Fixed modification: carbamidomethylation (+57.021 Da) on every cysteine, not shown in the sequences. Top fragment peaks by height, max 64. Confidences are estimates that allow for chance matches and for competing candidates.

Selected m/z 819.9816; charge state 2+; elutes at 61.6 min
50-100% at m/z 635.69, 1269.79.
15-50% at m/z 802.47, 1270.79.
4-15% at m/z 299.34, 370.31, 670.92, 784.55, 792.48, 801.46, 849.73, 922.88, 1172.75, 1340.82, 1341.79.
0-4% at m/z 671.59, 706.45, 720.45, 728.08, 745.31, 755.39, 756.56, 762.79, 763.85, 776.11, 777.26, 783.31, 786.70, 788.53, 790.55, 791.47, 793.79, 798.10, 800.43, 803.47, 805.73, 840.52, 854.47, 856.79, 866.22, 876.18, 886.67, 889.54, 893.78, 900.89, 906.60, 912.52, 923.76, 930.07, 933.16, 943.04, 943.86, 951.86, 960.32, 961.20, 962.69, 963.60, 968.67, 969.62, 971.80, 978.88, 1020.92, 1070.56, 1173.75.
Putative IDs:
* ANIAPPLLDVIAYLR (confident)
PTMs: none; Monoisotopic mass: 1637.9505 Da; Precursor error: -1.1 ppm; Share of listed intensity explained: 58%; Bonds covered: 5 of 14; From protein: Proteasome activator Blm10 mid region domain-containing protein (CHLRE_14g628702v5, A0A2K3CYI3); Location: 2076-2090; Residues the ladder does not order: A1-I3, P6-L7, D9-R15
Ions assigned: 299.34 is b3+; 370.31 is b4+; 635.69 is y11++ or y5+; 790.55 is b8+; 962.69 is y8+; 963.60 is y8+ iso1; 1172.75 is y10+; 1173.75 is y10+ iso1; 1269.79 is y11+; 1270.79 is y11+ iso1; 1340.82 is y12+; 1341.79 is y12+ iso1

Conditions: Species: Chlamydomonas reinhardtii. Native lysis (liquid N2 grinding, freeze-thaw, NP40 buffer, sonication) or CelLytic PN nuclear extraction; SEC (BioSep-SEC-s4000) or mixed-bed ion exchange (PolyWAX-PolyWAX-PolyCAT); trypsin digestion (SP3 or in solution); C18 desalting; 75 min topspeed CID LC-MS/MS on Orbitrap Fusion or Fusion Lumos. Protein digestion was performed with trypsin. How were the ions fragmented? By CID. Fragments were measured at unit resolution, so match them within 0.5 m/z.